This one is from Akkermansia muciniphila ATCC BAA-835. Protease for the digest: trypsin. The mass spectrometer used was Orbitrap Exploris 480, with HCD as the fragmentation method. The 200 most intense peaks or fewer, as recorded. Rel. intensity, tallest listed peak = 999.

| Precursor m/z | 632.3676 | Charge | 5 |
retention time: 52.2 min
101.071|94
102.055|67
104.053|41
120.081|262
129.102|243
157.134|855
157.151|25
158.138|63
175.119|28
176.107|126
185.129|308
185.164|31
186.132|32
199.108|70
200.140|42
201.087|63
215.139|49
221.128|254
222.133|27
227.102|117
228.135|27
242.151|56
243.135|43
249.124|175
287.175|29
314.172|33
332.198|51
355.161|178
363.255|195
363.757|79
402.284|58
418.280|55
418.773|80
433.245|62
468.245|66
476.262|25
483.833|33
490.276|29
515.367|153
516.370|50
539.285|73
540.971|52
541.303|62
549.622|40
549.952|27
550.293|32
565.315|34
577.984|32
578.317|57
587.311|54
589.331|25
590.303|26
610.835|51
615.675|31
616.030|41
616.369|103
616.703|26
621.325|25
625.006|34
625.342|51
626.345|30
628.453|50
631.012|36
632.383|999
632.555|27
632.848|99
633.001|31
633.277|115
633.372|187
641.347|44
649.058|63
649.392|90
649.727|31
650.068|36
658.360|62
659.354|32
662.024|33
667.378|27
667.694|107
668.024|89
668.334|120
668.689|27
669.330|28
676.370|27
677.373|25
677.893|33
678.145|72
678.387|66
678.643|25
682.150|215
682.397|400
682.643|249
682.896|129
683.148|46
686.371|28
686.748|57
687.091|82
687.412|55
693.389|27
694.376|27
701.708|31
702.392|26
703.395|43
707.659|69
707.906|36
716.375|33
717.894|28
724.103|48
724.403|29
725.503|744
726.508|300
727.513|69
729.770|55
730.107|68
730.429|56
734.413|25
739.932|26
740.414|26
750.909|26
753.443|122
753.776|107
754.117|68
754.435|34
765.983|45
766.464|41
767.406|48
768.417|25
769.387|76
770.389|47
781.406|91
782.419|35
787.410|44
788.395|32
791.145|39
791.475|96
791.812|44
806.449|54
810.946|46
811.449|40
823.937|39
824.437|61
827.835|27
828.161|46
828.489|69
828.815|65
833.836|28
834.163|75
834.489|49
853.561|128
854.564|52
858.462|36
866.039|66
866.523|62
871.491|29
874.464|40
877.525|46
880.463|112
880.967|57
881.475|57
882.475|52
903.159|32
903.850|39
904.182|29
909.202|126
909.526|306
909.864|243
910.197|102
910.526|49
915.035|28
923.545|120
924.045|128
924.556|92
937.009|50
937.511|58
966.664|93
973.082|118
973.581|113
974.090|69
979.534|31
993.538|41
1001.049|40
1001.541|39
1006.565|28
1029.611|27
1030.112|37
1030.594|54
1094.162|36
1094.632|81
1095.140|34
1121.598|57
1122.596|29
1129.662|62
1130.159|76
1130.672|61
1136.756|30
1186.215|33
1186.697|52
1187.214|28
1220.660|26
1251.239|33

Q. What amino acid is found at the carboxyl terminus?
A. Lysine [K].

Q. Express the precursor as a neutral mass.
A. 3156.802 Da, where the mass equals 5 times (m/z − 1.00728).

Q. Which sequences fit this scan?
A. AIFTPEQLAELVDSIKEHGIIQPLIVRK
Probability: 99%

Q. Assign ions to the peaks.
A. y3 402.284 | y4 515.367 | y5 628.453 | y6 725.503 | y6 2+ 363.255 | y7 853.561 | y8 966.664 | y8 2+ 483.833 | y10 1136.756 | y13 2+ 765.983 | y15 2+ 866.039 | y16 2+ 923.545 | y16 3+ 616.030 | y17 2+ 973.082 | y17 3+ 649.058 | y18 2+ 1029.611 | y18 3+ 686.748 | y19 2+ 1094.162 | y19 3+ 729.770 | y20 2+ 1129.662 | y20 3+ 753.443 | y21 2+ 1186.215 | y21 3+ 791.145 | y22 3+ 833.836 | y24 3+ 909.202 | b2 185.129 | b3 332.198 | b4 433.245 | b7 787.410 | y1-H2O 129.102 | y7-NH3 2+ 418.773 | y16-NH3 2+ 915.035 | b7-H2O 769.387 | a2 157.134 | int(TP) 199.108 | int(AE) 201.087 | int(EL-CO) 215.139 | int(FT-CO) 221.128 | int(PE) 227.102 | int(QL) 242.151 | int(EL) 243.135 | int(FT) 249.124 | int(LAE) 314.172 | int(PEQ) 355.161 | int(PEQL) 468.245 | int(PEQLA) 539.285 | imm Q 101.071 | imm E 102.055 | imm F 120.081 | a2 M+1 158.138 | b2 M+1 186.132 | int(FT-CO) M+1 222.133 | y6 2+ M+1 363.757 | y4 M+1 516.370 | y17 3+ M+1 649.392 | y17 3+ M+2 649.727 | y6 M+1 726.508 | y6 M+2 727.513 | y19 3+ M+1 730.107 | y20 3+ M+1 753.776 | y20 3+ M+2 754.117 | b7-H2O M+1 770.389 | y21 3+ M+1 791.475 | y21 3+ M+2 791.812 | y22 3+ M+1 834.163 | y7 M+1 854.564 | y16 2+ M+1 924.045 | y17 2+ M+1 973.581 | y17 2+ M+2 974.090 | y18 2+ M+1 1030.112 | y20 2+ M+1 1130.159

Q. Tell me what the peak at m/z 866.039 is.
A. Ion y15 2+ is the peak at m/z 866.039: the last 15 residues (SIKEHGIIQPLIVRK), charge 2+.